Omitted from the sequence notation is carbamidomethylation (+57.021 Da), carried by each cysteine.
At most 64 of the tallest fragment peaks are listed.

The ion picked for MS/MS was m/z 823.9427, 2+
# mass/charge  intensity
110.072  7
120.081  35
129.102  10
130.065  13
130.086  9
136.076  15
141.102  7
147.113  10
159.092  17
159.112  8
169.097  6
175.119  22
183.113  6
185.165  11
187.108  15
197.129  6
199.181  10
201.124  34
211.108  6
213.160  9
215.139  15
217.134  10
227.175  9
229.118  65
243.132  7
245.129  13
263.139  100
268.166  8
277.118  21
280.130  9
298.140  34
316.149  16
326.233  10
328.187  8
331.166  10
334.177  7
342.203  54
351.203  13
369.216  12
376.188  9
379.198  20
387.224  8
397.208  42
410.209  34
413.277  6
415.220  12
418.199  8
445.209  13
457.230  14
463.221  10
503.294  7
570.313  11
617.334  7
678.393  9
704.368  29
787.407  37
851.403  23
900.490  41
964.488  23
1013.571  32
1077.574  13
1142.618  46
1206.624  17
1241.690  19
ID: LDIVELLM[Oxidation]SNSQLR - firm
PTMs: oxidation on M8
Formula: C70H123N19O24S
Calculated monoisotopic mass: 1645.8709 Da
Mass error: -0.0 ppm
Share of listed intensity explained: 44%
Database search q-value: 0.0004
Order not shown by the fragments: L1-D2, S11-L13
Peak identities:
175.119,y_1
201.124,a_2
211.108,b_2-H2O
229.118,b_2
328.187,internal DIV
342.203,b_3
457.230,internal DIVE
503.294,y_4
570.313,b_5
617.334,y_5
704.368,y_6
787.407,y_7-CH4SO
851.403,y_7
900.490,y_8-CH4SO
964.488,y_8
1013.571,y_9-CH4SO
1077.574,y_9
1142.618,y_10-CH4SO
1206.624,y_10
1241.690,y_11-CH4SO

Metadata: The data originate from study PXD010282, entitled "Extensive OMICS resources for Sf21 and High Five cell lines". Species listed for the study: Spodoptera frugiperda and Trichoplusia ni. Recorded for this sample: strain: Sf21; material: cells; extract: tryptic peptides, high pH reversed-phase prefractionated; method: MaxQuant Andromeda peak list, HCD FTMS. The proteins had been digested by trypsin. The software merged each recognised isotope cluster into one peak at charge 1.